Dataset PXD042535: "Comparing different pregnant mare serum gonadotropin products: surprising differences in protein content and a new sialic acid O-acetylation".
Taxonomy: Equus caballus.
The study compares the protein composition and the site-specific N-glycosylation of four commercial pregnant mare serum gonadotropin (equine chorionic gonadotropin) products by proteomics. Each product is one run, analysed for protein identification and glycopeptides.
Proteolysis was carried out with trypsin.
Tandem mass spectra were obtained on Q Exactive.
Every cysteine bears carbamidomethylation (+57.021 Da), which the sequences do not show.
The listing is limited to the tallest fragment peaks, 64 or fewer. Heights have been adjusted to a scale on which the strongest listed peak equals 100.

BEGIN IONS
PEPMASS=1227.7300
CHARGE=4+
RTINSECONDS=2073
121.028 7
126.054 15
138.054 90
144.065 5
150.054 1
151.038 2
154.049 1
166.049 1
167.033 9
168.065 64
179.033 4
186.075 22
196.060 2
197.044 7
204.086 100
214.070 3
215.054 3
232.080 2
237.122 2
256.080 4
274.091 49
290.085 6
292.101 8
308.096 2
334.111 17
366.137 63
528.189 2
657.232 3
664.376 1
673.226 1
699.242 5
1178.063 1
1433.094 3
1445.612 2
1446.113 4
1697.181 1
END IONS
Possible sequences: no peptide assigned